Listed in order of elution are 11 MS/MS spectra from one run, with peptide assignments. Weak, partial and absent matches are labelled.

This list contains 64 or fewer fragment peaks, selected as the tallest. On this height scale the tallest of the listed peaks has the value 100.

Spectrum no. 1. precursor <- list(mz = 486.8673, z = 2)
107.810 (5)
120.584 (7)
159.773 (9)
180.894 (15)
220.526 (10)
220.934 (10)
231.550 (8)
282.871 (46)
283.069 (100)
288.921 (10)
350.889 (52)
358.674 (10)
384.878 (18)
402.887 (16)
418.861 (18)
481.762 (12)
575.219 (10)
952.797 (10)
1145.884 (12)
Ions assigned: no ion series assigned
Best match: none found
Neutral mass: 971.720 Da

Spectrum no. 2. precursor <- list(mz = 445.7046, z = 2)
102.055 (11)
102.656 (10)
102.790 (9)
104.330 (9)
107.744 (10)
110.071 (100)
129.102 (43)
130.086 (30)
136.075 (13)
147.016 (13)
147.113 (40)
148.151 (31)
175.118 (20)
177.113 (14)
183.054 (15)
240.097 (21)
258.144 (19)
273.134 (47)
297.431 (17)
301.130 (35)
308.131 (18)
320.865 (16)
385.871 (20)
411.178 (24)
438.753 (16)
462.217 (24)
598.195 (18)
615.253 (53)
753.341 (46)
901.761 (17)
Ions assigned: 147.113 is y1 +K | 462.217 is y4 +GEE | 753.341 is y6 +YQ | 301.130 is b2 +HY | 615.253 is b5 +QGE | 308.131 is b5^2+ | 129.102 is y1-H2O | 130.086 is y1-NH3 | 258.144 is y2-H2O | 411.178 is b3-H2O | 273.134 is a2 | 102.055 is E immonium | 110.071 is H immonium | 136.075 is Y immonium
Best match: HYQGEEK - 0.90
Error: +1.9 ppm; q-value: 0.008; Neutral mass: 889.395 Da

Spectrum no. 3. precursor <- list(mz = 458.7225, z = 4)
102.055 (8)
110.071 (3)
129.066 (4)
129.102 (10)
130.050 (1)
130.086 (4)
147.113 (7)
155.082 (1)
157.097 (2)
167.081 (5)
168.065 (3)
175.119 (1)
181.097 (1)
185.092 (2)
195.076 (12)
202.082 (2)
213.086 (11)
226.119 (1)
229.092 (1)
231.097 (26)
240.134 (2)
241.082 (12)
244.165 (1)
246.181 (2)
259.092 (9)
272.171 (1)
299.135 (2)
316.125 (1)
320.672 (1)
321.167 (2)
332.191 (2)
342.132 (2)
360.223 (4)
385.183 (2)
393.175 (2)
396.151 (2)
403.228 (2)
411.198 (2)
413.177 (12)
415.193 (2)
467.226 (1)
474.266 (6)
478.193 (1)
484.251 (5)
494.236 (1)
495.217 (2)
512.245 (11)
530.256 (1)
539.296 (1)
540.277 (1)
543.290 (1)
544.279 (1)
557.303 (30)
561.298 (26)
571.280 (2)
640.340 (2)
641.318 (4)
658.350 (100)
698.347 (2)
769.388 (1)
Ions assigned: no ion series assigned
Best match: unknown
Neutral mass: 1830.861 Da

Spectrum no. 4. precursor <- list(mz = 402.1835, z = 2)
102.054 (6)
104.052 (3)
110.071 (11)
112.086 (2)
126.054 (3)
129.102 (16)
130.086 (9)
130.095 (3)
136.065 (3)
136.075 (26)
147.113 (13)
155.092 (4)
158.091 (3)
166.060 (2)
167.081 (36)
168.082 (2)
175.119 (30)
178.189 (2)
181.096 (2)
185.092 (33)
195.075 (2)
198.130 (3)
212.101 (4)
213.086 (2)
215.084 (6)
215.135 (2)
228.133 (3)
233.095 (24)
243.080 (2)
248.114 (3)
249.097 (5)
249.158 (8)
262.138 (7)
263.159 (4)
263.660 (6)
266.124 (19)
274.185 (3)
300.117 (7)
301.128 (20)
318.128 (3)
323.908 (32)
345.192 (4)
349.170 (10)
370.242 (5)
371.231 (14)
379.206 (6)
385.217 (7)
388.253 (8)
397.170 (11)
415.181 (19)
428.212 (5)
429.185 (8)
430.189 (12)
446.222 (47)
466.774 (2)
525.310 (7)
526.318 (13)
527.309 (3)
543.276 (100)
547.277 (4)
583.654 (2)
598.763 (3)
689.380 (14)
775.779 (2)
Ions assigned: 147.113 is y1 +K | 262.138 is y2 +D | 349.170 is y3 +S | 446.222 is y4 +P | 543.276 is y5 +P | 129.102 is y1-H2O | 130.086 is y1-NH3 | 428.212 is y4-H2O | 243.080 is b2-H2O | 102.054 is a1 | 233.095 is a2 | 300.117 is int PSD | 397.170 is int PPSD | 104.052 is M immonium
Best match: EMPPSDK - 0.90
Error: -0.8 ppm; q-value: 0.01; Neutral mass: 802.352 Da

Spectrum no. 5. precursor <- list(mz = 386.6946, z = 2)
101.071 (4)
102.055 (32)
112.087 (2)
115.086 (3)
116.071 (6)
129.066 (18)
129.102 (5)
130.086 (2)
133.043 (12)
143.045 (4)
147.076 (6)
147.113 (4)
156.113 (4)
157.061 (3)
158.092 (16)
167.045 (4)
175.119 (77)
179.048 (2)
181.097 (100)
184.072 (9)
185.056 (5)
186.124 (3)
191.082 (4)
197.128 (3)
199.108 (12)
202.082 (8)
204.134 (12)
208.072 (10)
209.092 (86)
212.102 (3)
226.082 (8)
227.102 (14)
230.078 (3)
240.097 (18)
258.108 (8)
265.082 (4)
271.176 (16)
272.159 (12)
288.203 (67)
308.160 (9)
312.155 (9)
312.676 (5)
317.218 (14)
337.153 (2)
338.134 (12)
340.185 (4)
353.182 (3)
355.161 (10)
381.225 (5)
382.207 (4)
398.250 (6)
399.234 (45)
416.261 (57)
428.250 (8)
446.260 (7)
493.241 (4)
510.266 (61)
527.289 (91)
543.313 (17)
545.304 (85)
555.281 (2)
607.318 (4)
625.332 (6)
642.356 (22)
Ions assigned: 147.113 is y1 +K | 317.218 is y3 +GI | 446.260 is y4 +E | 543.313 is y5 +P | 272.159 is y5^2+ | 230.078 is b2 +ND | 129.102 is y1-H2O | 130.086 is y1-NH3 | 428.250 is y4-H2O | 202.082 is a2 | 102.055 is E immonium
Best match: NDPEGIK - 0.65
Neutral mass: 771.375 Da

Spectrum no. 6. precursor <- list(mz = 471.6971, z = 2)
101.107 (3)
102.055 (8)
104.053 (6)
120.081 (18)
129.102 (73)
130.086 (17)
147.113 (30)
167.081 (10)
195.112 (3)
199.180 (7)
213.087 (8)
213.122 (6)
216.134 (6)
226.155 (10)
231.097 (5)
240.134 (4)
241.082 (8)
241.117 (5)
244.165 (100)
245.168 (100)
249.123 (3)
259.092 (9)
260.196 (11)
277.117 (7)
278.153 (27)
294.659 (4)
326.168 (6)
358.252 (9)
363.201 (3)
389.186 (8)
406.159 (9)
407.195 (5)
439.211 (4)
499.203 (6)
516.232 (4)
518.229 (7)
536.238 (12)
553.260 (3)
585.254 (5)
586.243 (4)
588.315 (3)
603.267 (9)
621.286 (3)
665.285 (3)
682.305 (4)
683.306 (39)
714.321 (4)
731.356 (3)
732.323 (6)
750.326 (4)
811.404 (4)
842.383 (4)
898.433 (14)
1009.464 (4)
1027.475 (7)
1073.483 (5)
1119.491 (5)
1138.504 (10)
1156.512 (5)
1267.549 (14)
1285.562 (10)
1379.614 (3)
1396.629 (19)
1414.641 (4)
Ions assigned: no ion series assigned
Best match: not identified
Neutral mass: 941.380 Da
Seems to contain ions of: KEEESKFEEMK/3 at m/z 471.89, with 147.113 is y1 | 278.153 is y2 | 407.195 is y3 | 516.232 is b4 | 536.238 is y4 | 683.306 is y5 | 731.356 is b6 | 811.404 is y6 | 898.433 is y7 | 1027.475 is y8 | 1156.512 is y9 | 1267.549 is b10 | 1285.562 is y10

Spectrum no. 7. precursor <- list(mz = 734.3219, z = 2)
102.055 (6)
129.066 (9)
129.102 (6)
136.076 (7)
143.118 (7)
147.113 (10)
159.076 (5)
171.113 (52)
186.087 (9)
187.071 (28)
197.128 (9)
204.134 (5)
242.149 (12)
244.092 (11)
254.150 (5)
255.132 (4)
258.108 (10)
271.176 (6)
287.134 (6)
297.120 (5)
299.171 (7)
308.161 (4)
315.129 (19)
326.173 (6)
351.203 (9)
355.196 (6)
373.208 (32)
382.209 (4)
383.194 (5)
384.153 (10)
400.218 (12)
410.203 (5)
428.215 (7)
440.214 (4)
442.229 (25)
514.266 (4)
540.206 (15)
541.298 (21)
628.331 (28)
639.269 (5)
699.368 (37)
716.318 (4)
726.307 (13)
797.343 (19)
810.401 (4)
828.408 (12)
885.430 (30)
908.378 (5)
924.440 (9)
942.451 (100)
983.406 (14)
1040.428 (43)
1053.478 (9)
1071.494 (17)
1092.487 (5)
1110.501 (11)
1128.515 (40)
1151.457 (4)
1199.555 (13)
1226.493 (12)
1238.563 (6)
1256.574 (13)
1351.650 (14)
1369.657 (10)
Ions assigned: no ion series assigned
Best match: unassigned
Neutral mass: 1466.629 Da

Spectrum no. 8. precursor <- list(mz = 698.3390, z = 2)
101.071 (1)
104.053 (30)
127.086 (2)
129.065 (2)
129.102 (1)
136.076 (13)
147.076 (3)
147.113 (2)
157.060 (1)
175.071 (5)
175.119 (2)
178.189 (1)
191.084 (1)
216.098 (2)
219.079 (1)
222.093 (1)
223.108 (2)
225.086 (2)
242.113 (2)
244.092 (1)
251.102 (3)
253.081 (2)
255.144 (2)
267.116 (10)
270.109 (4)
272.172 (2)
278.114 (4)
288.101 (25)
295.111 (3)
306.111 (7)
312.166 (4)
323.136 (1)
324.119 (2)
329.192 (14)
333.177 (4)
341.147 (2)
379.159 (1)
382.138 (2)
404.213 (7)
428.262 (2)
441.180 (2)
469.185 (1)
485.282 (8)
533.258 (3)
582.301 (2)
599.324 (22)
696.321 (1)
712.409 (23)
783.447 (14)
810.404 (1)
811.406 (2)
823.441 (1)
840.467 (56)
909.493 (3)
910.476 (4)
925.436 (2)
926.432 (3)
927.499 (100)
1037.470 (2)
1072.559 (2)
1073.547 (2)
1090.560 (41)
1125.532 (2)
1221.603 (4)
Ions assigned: no ion series assigned
Best match: no reliable match
Neutral mass: 1394.663 Da

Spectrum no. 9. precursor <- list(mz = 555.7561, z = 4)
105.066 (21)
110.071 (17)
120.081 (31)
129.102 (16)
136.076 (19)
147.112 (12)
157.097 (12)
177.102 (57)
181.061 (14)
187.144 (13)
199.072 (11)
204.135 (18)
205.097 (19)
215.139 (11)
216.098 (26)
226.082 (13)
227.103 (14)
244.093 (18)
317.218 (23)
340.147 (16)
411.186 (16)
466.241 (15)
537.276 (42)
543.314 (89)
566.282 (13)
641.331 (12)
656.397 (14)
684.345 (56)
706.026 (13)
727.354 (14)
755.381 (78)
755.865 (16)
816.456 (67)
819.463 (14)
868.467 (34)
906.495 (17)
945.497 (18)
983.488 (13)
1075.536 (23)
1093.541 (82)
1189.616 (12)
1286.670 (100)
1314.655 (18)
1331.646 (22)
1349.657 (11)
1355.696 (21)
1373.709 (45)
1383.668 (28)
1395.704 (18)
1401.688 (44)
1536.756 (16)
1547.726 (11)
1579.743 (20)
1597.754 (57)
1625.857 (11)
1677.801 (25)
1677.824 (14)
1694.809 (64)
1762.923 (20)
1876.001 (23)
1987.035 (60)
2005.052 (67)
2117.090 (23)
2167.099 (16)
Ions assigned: no ion series assigned
Best match: no reliable match
Neutral mass: 2218.995 Da

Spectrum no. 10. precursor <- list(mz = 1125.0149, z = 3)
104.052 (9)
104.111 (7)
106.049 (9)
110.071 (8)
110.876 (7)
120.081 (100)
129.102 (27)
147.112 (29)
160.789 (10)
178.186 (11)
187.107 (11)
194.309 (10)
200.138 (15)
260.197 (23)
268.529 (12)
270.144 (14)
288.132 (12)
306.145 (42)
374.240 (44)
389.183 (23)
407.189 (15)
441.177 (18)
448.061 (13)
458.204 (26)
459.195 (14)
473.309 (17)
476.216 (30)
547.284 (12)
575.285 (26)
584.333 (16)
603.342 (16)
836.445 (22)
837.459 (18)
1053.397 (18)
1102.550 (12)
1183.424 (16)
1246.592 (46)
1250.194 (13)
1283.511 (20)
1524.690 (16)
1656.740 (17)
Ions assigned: no ion series assigned
Best match: none found
Neutral mass: 3372.023 Da

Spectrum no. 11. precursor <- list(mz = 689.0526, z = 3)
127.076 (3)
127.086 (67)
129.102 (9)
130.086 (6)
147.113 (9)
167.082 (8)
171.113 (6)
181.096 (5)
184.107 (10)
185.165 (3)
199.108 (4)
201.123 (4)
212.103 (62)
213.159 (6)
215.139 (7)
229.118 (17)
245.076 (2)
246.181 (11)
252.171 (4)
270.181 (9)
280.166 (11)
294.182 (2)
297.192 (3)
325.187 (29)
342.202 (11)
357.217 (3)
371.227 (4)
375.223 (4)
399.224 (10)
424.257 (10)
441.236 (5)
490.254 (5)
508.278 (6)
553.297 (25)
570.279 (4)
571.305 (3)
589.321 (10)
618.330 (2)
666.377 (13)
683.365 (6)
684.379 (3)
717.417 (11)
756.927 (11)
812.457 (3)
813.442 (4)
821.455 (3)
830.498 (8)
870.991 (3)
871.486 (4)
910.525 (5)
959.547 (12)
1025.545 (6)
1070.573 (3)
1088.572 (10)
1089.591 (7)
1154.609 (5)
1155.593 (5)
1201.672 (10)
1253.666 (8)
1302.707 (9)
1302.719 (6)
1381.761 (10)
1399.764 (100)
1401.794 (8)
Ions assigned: no ion series assigned
Best match: unassigned
Neutral mass: 2064.136 Da

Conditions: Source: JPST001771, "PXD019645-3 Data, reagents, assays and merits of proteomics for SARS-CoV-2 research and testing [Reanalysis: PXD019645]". The proteins had been digested by trypsin. The instrument used was Orbitrap Fusion Lumos.